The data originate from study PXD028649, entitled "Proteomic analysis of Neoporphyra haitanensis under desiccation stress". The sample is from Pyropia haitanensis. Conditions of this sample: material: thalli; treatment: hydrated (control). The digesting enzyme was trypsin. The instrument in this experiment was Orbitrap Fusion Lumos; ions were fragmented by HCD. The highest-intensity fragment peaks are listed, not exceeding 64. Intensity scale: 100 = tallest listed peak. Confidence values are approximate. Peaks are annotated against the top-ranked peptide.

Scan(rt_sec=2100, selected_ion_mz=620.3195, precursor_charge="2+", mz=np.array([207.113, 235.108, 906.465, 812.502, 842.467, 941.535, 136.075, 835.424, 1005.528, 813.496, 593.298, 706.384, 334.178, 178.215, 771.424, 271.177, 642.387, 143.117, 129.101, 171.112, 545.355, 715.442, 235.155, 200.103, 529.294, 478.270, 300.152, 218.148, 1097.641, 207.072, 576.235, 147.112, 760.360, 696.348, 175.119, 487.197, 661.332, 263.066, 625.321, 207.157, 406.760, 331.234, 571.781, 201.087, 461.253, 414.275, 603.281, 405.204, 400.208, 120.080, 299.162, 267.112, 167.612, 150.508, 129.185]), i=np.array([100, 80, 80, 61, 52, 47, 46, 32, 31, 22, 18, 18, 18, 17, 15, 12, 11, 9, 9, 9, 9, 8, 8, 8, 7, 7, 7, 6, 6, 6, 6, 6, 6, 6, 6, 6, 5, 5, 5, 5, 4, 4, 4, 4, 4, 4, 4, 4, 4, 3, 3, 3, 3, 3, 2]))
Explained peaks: 129.101 = y1-H2O, 136.075 = Y immonium, 143.117 = int(VA-CO), 147.112 = y1, 171.112 = int(VA), 201.087 = int(AE), 207.113 = a2, 235.108 = b2, 334.178 = b3, 478.270 = y4, 593.298 = y5, 706.384 = y6, 835.424 = y7, 906.465 = y8, 1005.528 = y9
Candidates, best first:
* AYVAEIDMLSK (99%)
Elemental formula: C55H90N12O18S
Mass error: +2.2 ppm
Bond coverage: 7 of 10
Stretches of unproven order: A1-Y2, M8-S10